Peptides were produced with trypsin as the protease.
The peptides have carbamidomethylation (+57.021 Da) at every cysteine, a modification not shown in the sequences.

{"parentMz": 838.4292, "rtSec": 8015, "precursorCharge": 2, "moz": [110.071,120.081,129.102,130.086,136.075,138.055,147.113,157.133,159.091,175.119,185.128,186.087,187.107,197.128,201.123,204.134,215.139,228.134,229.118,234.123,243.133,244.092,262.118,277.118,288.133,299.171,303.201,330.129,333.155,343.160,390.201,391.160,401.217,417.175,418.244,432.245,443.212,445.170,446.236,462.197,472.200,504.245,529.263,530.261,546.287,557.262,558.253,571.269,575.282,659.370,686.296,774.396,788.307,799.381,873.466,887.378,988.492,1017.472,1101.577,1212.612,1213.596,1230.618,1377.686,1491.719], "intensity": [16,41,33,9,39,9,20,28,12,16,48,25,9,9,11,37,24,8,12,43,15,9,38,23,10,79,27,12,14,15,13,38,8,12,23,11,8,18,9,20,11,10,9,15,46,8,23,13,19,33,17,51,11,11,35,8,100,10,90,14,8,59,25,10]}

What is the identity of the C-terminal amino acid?
It is lysine (K).

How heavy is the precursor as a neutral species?
By the relation M = (m/z − 1.00728) × 2, M is 1674.844 Da.

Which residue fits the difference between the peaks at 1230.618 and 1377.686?
The residue mass of phenylalanine (F) is 147.068, which matches the gap of 147.068.

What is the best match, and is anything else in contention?
IANFEIDVDINEVGK - 0.99

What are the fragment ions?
[(120.081, "imm F"), (129.102, "y_1-H2O"), (130.086, "y_1-NH3"), (147.113, "y_1"), (157.133, "a_2"), (185.128, "b_2"), (186.087, "internal AN"), (187.107, "y_2-NH3"), (201.123, "internal ID-CO"), (204.134, "y_2"), (215.139, "internal EI-CO"), (228.134, "internal IN"), (229.118, "internal ID"), (234.123, "internal NF-CO"), (243.133, "internal EI"), (244.092, "internal NE"), (262.118, "internal NF"), (277.118, "internal FE"), (299.171, "b_3"), (303.201, "y_3"), (330.129, "internal DVD"), (333.155, "internal ANF"), (343.160, "internal DIN"), (390.201, "internal FEI"), (391.160, "internal NFE"), (418.244, "a_4"), (432.245, "y_4"), (443.212, "internal IDVD"), (446.236, "b_4"), (462.197, "internal ANFE"), (472.200, "internal DINE"), (504.245, "internal NFEI"), (529.263, "y_5-NH3"), (546.287, "y_5"), (558.253, "b_5-NH3"), (575.282, "b_5"), (659.370, "y_6"), (774.396, "y_7"), (873.466, "y_8"), (988.492, "y_9"), (1101.577, "y_10"), (1212.612, "y_11-H2O"), (1213.596, "y_11-NH3"), (1230.618, "y_11"), (1377.686, "y_12"), (1491.719, "y_13")]